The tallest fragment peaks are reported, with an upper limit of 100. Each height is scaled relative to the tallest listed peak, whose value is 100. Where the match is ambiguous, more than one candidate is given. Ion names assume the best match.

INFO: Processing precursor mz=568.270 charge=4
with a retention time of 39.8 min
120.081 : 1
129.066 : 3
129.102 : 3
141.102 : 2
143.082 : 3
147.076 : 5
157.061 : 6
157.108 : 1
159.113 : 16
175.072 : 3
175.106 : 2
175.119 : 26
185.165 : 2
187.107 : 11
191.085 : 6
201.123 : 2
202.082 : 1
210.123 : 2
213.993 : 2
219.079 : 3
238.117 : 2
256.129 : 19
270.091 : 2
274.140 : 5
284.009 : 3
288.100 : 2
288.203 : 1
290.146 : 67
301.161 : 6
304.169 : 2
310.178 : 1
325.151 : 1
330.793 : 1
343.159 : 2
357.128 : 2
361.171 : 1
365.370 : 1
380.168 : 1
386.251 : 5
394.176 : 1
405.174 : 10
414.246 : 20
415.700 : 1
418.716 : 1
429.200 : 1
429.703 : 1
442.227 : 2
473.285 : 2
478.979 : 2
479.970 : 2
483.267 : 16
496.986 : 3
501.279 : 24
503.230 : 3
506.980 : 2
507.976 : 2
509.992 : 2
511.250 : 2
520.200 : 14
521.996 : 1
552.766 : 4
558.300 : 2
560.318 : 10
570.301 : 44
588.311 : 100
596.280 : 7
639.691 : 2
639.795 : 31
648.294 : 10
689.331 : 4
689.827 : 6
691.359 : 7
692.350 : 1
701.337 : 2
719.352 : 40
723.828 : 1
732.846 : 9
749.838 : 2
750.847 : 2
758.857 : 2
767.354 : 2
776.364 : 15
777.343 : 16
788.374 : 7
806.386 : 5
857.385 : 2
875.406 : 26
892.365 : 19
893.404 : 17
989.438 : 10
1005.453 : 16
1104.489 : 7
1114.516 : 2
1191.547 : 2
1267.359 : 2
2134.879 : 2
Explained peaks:
175.119: y1
290.146: y2
405.174: y3
520.200: y4
648.294: y5
777.343: y6
892.365: y7
1005.453: y8
503.230: y8 2+
552.766: y9 2+
1191.547: y10
596.280: y10 2+
639.795: y11 2+
689.331: y12 2+
732.846: y13 2+
776.364: y14 2+
301.161: b3
414.246: b4
501.279: b5
588.311: b6
719.352: b7
806.386: b8
157.108: y1-H2O
380.168: y6-H2O 2+
767.354: y14-H2O 2+
483.267: b5-H2O
570.301: b6-H2O
701.337: b7-H2O
788.374: b8-H2O
875.406: b9-H2O
386.251: a4
473.285: a5
560.318: a6
691.359: a7
147.076: int. SS-CO
157.061: int. SS-H2O
159.113: int. SV-CO
175.072: int. SS
187.107: int. SV
191.085: int. SM-CO
201.123: int. SI
219.079: int. SM
256.129: int. SSV-H2O
274.140: int. SSV
361.171: int. SSVS
689.827: y12 2+ iso1
Possible sequences:
1) RGSISSMSSVSSVLDEKDDDR (secure, 99%)
Modifications: none | Calculated mass: 2269.0492 Da | Intensity explained: 85% | Organism: Homo sapiens | Measured neutral mass: 2269.051 Da | Stretches of unproven order: R1-S3

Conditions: The sample was prepared from Homo sapiens. Digestion of the proteins employed trypsin. Method used for fragmentation: HCD.